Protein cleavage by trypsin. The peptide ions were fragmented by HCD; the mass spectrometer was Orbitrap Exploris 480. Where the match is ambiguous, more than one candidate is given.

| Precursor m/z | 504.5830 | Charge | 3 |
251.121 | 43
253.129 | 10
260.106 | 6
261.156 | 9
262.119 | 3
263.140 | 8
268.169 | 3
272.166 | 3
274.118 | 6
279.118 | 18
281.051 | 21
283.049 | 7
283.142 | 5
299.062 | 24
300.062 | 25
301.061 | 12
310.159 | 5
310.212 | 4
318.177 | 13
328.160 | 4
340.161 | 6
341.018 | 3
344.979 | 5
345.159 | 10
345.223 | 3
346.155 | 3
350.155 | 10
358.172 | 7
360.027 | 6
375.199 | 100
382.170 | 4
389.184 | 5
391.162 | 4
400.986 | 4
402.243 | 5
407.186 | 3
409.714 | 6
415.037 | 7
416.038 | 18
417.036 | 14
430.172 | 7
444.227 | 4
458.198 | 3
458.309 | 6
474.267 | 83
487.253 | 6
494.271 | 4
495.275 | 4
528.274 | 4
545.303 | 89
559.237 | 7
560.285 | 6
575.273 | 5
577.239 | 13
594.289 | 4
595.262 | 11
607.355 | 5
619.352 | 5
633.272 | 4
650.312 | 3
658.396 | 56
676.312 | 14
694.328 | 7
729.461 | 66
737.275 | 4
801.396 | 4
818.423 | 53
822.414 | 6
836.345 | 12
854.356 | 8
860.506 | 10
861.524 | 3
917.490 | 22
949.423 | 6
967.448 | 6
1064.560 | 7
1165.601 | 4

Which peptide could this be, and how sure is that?
GMGTTFVC(cam)LAVGGNK - 0.99

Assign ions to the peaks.
261.156 y2 | 318.177 y3 | 375.199 y4 | 474.267 y5 | 545.303 y6 | 658.396 y7 | 818.423 y8 | 409.714 y8++ | 917.490 y9 | 1064.560 y10 | 1165.601 y11 | 595.262 b6 | 694.328 b7 | 854.356 b8 | 967.448 b9 | 358.172 y4-NH3 | 528.274 y6-NH3 | 801.396 y8-NH3 | 430.172 b5-H2O | 577.239 b6-H2O | 676.312 b7-H2O | 836.345 b8-H2O | 949.423 b9-H2O | 260.106 int(VC(cam)) | 328.160 int(VGGN) | 345.159 int(C(cam)LA) | 444.227 int(VC(cam)LA)
Probably mixed in: FMALSLAVR/2 at m/z 504.29, with 279.118 b2 | 345.223 y3 | 350.155 b3 | 458.309 y4 | 729.461 y7 | 860.506 y8